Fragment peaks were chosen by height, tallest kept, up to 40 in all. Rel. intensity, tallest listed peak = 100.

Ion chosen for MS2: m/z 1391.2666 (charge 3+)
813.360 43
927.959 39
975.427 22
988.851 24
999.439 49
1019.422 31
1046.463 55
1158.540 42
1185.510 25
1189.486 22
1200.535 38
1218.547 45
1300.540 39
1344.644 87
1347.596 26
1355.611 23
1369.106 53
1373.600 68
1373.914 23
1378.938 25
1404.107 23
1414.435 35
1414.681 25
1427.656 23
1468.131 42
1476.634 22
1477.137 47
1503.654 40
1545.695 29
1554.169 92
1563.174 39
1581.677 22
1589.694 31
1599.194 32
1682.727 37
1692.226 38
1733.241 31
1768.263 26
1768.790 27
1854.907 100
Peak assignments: 1554.169 = y26-18^2+, 1046.463 = b11, 999.439 = y8, 813.360 = y7, 1300.540 = y11, 1563.174 = y26^2+, 1692.226 = y30-98^2+, 1200.535 = b13-98, 1768.263 = y31-17^2+, 1185.510 = y10, 975.427 = b10
Best candidate: GETTTEAVDAAT[+79.9663]AEKVFKQY[+79.9663]ANDNGVDGEWTYDDATK selected as M+1 (confidence 0.45); alternatively GETTTEAVDAAT[+79.9663]AEKVFKQY[+79.9663]ANDN[+0.9840]GVDGEWTYDDATK (confidence 0.10)
Observed mass: 4170.778 Da (M+1 peak)

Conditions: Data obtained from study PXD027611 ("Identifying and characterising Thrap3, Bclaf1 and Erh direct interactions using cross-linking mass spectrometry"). Organism of origin: Mus musculus. The sample: strain: mouse embryonic stem cells; material: nuclear extract; treatment: DSSO cross-linking; extract: anti-ARID1A immunoprecipitation, high-pH reversed-phase fractionated. The proteins underwent trypsin digestion. Tandem mass spectra were obtained on Orbitrap Fusion Lumos by means of CID fragmentation.